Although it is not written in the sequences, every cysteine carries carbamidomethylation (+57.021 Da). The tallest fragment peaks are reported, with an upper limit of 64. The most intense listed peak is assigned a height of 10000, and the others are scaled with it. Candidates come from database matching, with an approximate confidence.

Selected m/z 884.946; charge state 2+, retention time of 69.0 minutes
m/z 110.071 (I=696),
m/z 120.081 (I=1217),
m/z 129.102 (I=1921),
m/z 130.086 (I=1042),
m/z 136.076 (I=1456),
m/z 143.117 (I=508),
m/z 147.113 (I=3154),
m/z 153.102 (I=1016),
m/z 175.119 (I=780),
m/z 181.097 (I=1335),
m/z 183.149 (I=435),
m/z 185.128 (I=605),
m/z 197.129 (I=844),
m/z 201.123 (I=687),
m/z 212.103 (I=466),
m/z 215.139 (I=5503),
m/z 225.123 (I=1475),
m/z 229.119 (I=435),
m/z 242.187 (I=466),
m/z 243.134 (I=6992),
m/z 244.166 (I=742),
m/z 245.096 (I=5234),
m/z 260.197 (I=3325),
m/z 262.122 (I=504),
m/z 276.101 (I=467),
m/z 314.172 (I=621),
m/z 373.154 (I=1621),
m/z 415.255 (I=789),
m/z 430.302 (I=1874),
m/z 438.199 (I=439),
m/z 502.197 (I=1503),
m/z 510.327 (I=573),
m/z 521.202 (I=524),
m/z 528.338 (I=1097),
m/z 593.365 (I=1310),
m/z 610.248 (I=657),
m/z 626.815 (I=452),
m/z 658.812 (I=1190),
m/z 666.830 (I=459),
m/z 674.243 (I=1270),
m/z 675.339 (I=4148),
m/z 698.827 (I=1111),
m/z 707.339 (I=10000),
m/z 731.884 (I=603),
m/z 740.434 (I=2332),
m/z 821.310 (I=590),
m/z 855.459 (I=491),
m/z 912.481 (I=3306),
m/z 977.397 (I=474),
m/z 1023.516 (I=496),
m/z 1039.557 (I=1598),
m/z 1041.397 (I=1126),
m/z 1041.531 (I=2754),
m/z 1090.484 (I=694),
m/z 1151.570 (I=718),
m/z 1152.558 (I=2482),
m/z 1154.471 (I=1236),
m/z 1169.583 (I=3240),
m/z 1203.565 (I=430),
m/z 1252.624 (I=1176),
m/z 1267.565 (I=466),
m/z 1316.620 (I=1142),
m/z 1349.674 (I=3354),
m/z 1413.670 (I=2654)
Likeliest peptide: ELLPM(+15.99)QEGDFYGILK
Assignment confidence: very strong, 99%
Chemical formula: C81H125N17O25S
Organism: Dehalobacter restrictus
Precursor neutral mass: 1767.877 Da
Specificity: one end was not made by the enzyme
Fragment annotation: 120.081 = Imm-F; 129.102 = y_1-H2O; 130.086 = y_1-NH3; 136.076 = Imm-Y; 147.113 = y_1; 215.139 = a_2; 225.123 = b_2-H2O; 242.187 = y_2-H2O; 243.134 = b_2; 245.096 = internal-PM(+15.99); 260.197 = y_2; 276.101 = internal-M(+15.99)Q; 373.154 = internal-PM(+15.99)Q; 430.302 = y_4; 502.197 = internal-PM(+15.99)QE; 593.365 = y_5; 626.815 = y_11-CH4SO^2; 658.812 = y_11^2; 674.243 = internal-PM(+15.99)QEGD; 675.339 = y_12-CH4SO^2; 698.827 = y_12-NH3^2; 707.339 = y_12^2; 740.434 = y_6; 855.459 = y_7; 912.481 = y_8; 1023.516 = y_9-H2O; 1041.531 = y_9; 1151.570 = y_10-H2O; 1152.558 = y_10-NH3; 1169.583 = y_10; 1252.624 = y_11-CH4SO; 1316.620 = y_11; 1349.674 = y_12-CH4SO; 1413.670 = y_12

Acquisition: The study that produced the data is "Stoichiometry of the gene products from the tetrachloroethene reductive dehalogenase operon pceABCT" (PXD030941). Sample from Dehalobacter restrictus. Enzymatic digestion was performed using trypsin. Measured on Orbitrap Exploris 480 (HCD).